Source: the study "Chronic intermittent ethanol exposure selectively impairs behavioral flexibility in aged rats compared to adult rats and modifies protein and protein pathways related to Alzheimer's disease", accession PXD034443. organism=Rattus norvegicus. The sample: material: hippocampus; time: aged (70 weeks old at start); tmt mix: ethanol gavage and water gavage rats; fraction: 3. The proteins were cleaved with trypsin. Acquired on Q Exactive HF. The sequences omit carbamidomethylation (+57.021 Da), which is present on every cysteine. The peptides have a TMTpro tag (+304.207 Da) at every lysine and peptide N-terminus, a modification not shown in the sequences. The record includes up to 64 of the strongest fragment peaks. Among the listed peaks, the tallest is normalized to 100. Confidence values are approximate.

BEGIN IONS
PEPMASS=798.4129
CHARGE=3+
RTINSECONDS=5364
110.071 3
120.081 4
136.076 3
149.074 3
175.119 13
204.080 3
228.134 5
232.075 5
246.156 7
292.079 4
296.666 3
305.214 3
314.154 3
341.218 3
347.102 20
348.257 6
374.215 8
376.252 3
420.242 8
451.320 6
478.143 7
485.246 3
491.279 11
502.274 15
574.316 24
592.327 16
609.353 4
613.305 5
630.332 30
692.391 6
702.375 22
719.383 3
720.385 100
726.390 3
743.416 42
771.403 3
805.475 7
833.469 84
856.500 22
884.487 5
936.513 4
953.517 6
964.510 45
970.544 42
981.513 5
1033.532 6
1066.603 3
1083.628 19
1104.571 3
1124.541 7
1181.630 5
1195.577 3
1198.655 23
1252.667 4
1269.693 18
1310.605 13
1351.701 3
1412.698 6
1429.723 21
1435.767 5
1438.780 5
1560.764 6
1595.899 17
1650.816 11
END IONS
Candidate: DATQLMCADLNLLQQQAR, almost certain
Chemical formula: C93[13C]7H170N28[15N]2O33S2 | Precursor mass error: +0.2 ppm | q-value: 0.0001 | Observed mass: 2392.217 Da | Stretches of unproven order: none
Peak annotations:
y1	175.119
y2	246.156
y3	374.215
y4	502.274
y5	630.332
y6	743.416
y7	856.500
y8	970.544
y9	1083.628
y10	1198.655
y11	1269.693
y12	1429.723
y13	1560.764
b1	420.242
b2	491.279
b3	592.327
b4	720.385
b5	833.469
b6	964.510
b7	1124.541
b8	1195.577
b9	1310.605
b12	1650.816
y4-NH3	485.246
y5-NH3	613.305
y6-NH3	726.390
y8-NH3	953.517
y9-NH3	1066.603
y10-NH3	1181.630
y11-NH3	1252.667
y12-NH3	1412.698
b3-H2O	574.316
b4-H2O	702.375
a4	692.391
a5	805.475
a6	936.513
int(CA-CO)	204.080
int(LN)	228.134
int(CA)	232.075
int(MC)	292.079
int(LNL)	341.218
int(CAD)	347.102
int(MCAD)	478.143
cleaved tag	305.214